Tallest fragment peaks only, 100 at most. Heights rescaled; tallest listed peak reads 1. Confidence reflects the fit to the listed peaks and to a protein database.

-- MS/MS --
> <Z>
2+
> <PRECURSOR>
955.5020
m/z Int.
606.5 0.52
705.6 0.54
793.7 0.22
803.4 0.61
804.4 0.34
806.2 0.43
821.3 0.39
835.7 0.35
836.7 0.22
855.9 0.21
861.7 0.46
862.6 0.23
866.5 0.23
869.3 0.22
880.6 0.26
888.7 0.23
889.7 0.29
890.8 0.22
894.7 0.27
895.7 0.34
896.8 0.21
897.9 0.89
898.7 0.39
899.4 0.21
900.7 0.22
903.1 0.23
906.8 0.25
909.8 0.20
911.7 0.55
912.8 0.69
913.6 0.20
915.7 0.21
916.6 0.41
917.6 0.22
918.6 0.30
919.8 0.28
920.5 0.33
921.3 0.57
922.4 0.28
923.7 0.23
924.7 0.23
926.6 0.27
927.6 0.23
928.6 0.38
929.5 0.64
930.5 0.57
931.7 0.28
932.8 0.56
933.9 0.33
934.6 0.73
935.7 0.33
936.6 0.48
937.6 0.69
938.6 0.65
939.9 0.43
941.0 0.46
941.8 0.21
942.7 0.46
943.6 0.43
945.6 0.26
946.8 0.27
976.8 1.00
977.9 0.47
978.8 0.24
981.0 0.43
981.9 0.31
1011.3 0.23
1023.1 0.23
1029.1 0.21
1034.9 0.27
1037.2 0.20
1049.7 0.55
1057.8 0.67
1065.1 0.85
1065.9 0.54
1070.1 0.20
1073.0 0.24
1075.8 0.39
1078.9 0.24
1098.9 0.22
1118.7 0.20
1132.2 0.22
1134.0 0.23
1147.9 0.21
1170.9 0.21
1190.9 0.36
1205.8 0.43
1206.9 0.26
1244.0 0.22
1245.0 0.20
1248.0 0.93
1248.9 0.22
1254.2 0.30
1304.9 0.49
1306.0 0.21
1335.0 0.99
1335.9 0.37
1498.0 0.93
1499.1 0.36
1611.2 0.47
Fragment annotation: y6 606.5 | y7 705.6 | y9 861.7 | y10 976.8 | y11 1075.8 | y12 1190.9 | y13 1248.0 | y14 1335.0 | y15 1498.0 | y16 1611.2 | y16++ 806.2 | y17++ 899.4 | b7 835.7 | b8 934.6 | b9 1049.7 | b11 1205.8 | b12 1304.9 | b8-H2O 916.6 | a8 906.8 | p-H2O++ 946.8 | b7 isotope 836.7 | y9 isotope 862.6 | b8-H2O isotope 917.6 | b8 isotope 935.7 | y10 isotope 977.9 | b11 isotope 1206.9 | y13 isotope 1248.9 | b12 isotope 1306.0 | y14 isotope 1335.9 | y15 isotope 1499.1
Candidates: {"IWIYSGDVDGVVSTIGTK": "almost certain"}
Modified residues: none; Chemical formula: C87H136N20O28; Error: +3.2 ppm; Cleavages seen: 11 of 17; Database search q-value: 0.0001; Residues whose order the peaks leave open: G10-V11, S13-K18

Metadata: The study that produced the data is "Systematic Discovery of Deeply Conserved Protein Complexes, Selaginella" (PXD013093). The sample was prepared from Selaginella moellendorffii. The sample: run type: fraction series; material: green tissue; extract: native protein extract, size exclusion chromatography; fraction: SEC fraction 26. The digestion used trypsin. The instrument was Orbitrap Fusion Lumos. The fragment scans are low resolution (about ±0.5 m/z).